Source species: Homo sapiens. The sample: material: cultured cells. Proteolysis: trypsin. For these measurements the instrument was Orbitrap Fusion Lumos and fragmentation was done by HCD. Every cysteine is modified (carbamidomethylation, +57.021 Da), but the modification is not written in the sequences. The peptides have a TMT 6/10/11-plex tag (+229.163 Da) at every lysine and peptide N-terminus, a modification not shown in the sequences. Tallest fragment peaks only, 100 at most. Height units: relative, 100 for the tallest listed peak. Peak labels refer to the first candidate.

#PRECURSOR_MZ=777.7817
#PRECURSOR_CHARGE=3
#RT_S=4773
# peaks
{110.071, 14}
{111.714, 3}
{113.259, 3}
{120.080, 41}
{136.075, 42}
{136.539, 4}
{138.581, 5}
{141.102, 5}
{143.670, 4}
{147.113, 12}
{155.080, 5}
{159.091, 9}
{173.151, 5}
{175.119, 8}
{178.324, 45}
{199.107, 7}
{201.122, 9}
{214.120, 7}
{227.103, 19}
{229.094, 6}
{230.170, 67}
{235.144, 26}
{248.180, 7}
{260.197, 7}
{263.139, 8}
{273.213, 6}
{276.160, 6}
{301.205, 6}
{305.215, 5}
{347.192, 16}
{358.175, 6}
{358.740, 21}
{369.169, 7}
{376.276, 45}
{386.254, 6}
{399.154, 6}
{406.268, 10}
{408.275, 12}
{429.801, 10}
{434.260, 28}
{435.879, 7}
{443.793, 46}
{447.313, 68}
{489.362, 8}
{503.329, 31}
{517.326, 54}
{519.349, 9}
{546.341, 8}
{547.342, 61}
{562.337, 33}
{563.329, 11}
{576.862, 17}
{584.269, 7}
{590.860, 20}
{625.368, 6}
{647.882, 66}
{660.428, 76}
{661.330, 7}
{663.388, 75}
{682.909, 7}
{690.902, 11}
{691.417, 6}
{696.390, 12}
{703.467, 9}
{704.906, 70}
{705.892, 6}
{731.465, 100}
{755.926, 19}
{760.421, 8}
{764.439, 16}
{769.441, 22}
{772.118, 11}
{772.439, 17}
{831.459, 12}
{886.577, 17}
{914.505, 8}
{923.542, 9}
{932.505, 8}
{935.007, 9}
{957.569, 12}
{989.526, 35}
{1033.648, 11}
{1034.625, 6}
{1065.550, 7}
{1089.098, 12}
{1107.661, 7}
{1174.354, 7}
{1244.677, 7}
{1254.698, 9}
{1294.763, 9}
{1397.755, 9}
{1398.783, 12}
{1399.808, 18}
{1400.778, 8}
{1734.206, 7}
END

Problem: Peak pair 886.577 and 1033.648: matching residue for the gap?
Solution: Between the peaks lies a gap of 147.071, matching phenylalanine (F), for which the residue mass is 147.068.

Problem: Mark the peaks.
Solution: {"y_1": 376.276, "y_2": 447.313, "y_3": 562.337, "y_4": 663.388, "y_6": 923.542, "b_2(2+)": 358.740, "b_3(2+)": 408.275, "b_4": 886.577, "b_4(2+)": 443.793, "b_5": 1033.648, "b_5(2+)": 517.326, "b_6(2+)": 590.860, "b_7": 1294.763, "b_7(2+)": 647.882, "b_8(2+)": 704.906, "b_8-NH3(2+)": 696.390, "b_9-H2O(2+)": 769.441, "F immonium": 120.080, "tag ion": 230.170}

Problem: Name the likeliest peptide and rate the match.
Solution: {"KEVAFFNNFLTDAK": "99%"}

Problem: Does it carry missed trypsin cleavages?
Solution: Yes, 1: after K1.

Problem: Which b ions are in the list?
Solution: b2, b3, b4, b5, b6, b7 and b8.